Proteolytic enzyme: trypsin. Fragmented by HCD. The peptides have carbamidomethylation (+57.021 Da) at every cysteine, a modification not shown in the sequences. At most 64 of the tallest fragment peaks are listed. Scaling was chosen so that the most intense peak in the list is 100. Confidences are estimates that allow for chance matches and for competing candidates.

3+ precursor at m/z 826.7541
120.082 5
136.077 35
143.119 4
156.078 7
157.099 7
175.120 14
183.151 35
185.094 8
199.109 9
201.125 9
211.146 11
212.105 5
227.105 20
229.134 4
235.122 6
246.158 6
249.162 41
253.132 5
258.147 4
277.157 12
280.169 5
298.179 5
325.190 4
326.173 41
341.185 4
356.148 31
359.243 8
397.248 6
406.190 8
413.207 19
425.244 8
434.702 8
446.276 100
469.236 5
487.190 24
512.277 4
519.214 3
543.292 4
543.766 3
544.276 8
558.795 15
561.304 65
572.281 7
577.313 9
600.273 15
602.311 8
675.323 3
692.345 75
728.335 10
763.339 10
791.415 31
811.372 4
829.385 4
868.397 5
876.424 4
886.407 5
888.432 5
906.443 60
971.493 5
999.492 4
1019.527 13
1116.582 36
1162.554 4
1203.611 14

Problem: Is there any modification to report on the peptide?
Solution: Yes. The peptide carries the following: deamidation on N18.

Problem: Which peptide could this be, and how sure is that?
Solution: IYPEEMIQTGISPIDVMN[Deamidated]SIAR [99%]

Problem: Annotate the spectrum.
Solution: 175.12 is y_1 | 246.16 is y_2 | 359.24 is y_3 | 446.28 is y_4 | 561.30 is y_5 | 692.35 is y_6 | 791.42 is y_7 | 906.44 is y_8 | 1019.53 is y_9 | 1116.58 is y_10 | 558.80 is y_10++ | 1203.61 is y_11 | 602.31 is y_11++ | 277.16 is b_2 | 763.34 is b_6 | 876.42 is b_7 | 1162.55 is b_10 | 229.13 is y_2-NH3 | 543.29 is y_5-H2O | 544.28 is y_5-NH3 | 675.32 is y_6-NH3 | 888.43 is y_8-H2O | 249.16 is a_2 | 157.10 is internal SP-CO | 183.15 is internal PI-CO | 185.09 is internal SP | 199.11 is internal PE-CO | 201.13 is internal IS | 211.15 is internal PI | 227.11 is internal PE | 258.15 is internal GIS | 280.17 is internal ISP-H2O | 298.18 is internal ISP | 326.17 is internal PID | 356.15 is internal PEE | 413.21 is internal SPID | 425.24 is internal PIDV | 487.19 is internal PEEM | 519.21 is internal YPEE | 600.27 is internal PEEMI | 728.34 is internal PEEMIQ | 136.08 is imm. Y